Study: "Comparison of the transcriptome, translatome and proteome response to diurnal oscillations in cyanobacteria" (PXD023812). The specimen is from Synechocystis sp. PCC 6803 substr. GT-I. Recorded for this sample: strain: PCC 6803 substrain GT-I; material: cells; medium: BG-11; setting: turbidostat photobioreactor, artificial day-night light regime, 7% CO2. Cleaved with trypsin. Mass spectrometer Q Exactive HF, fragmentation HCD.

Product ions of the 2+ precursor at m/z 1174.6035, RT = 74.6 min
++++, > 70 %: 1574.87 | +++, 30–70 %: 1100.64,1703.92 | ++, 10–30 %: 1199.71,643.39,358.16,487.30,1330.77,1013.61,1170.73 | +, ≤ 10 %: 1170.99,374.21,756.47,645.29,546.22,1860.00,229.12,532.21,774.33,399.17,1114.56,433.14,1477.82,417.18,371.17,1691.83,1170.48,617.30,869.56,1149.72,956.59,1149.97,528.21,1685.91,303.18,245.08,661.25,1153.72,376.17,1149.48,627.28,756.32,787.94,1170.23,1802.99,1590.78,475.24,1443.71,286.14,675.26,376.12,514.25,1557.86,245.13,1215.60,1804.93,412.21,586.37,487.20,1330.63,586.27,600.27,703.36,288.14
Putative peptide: LDEMGVEPFMVSGSLLGVLAQR
Chance of being right: 0.99
Close rivals: nothing close
Chemical formula: C103H170N26O32S2 | Bonds covered: 18 of 21 | Protein's organism: Synechocystis sp. | Neutral mass: 2347.192 Da
Annotation: 229.12 b2, 245.08 internal DE, 245.13 internal PF, 286.14 internal GVE, 288.14 internal MGV, 303.18 y2, 358.16 b3, 374.21 y3, 376.12 internal DEM, 376.17 internal PFM, 417.18 internal EMGV, 433.14 internal DEMG, 475.24 internal PFMV, 487.30 y4, 528.21 b5-18, 546.22 b5, 586.37 y5, 617.30 a6, 627.28 b6-18, 643.39 y6, 645.29 b6, 756.32 b7-18, 756.47 y7, 774.33 b7, 787.94 y15^2+, 869.56 y8, 956.59 y9, 1013.61 y10, 1100.64 y11, 1199.71 y12, 1477.82 y14, 1557.86 y15-17, 1574.87 y15, 1685.91 y16-18, 1703.92 y16, 1802.99 y17, 1860.00 y18